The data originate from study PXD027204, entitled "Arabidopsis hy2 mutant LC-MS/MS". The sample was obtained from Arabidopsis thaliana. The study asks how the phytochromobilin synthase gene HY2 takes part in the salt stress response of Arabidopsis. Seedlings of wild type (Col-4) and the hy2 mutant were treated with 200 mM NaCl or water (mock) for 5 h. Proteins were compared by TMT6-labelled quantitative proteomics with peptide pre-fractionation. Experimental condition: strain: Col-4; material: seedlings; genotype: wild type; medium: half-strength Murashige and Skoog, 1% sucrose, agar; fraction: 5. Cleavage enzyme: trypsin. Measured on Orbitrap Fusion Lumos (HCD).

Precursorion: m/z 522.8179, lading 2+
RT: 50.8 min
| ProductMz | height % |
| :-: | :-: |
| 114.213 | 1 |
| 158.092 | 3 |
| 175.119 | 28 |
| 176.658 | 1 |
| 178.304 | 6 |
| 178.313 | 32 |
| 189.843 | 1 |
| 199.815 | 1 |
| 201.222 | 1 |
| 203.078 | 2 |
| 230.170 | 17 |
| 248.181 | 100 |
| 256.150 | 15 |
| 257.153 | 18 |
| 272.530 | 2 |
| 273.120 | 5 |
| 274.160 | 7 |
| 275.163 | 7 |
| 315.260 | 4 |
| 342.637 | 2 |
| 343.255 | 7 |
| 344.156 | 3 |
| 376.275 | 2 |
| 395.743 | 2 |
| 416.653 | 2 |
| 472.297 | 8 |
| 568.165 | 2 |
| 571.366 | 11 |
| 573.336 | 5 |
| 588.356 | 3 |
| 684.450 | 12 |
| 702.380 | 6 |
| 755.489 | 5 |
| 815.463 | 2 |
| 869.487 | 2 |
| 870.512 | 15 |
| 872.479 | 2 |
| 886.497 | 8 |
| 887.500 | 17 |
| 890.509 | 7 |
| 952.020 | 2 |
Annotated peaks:
175.12  y1
573.34  y5
702.38  y6
343.26  b1
472.30  b2
571.37  b3
684.45  b4
755.49  b5
870.51  b6
158.09  y1-NH3
273.12  y2-NH3
344.16  y3-NH3
315.26  a1
230.17  whole tag
Call: [+229.1629]-IEVLADR
Assignment confidence: 99%
Calculated mass: 1043.6178 Da | Share of listed intensity explained: 34% | Bond coverage: 6 of 6 | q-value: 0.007 | Stretches of unproven order: none